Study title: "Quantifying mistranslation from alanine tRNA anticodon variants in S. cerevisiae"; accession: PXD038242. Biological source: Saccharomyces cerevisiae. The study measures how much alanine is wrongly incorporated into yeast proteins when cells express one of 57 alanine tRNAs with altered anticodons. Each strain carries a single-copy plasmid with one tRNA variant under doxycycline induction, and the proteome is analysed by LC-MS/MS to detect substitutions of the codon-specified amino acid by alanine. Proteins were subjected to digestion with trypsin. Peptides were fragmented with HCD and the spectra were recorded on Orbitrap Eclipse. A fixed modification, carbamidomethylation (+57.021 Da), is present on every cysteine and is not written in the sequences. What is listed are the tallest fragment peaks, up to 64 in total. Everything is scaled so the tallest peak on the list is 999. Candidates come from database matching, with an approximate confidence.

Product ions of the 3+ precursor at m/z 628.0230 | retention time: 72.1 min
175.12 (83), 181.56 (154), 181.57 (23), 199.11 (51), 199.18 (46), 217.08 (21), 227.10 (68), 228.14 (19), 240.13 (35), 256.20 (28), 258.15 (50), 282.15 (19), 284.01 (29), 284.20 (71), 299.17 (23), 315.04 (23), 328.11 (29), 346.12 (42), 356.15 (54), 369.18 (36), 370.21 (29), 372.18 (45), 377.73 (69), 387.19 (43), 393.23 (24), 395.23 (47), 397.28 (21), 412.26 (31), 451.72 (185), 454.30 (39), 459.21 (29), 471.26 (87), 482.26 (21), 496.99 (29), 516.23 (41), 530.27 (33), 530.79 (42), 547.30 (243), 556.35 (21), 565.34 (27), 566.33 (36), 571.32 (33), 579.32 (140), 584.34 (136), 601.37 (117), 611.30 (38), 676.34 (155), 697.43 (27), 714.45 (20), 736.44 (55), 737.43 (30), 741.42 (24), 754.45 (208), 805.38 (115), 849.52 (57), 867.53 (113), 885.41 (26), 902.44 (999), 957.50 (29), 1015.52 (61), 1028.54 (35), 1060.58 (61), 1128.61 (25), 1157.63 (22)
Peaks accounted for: 175.12 (y1), 199.11 (int. PE-CO), 227.10 (int. PE), 256.20 (int. K(ac)L-CO), 284.20 (int. K(ac)L), 299.17 (int. QK(ac)), 356.15 (int. PEE), 370.21 (int. AQK(ac)), 377.73 (b6++), 397.28 (int. LK(ac)L), 412.26 (int. QK(ac)L), 451.72 (y7++), 454.30 (int. K(ac)LK(ac)), 471.26 (b4), 530.27 (y4-NH3), 547.30 (y4), 556.35 (a5), 566.33 (b5-H2O), 584.34 (b5), 676.34 (y5), 736.44 (b6-H2O), 754.45 (b6), 805.38 (y6), 849.52 (b7-H2O), 867.53 (b7), 885.41 (y7-NH3), 902.44 (y7), 1015.52 (y8), 1128.61 (y9)
Proposed peptide: TAQK(ac)LK(ac)LLPEEPFQR
Estimated confidence: 85%
Lower-ranked matches: -
Mods: acetylation on K4 and acetylation on K6
Monoisotopic mass: 1881.0360 Da
Mass error: +5.9 ppm
Explained intensity: 68%
Backbone bonds with an ion: 9 of 14
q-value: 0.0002
Observed mass: 1881.047 Da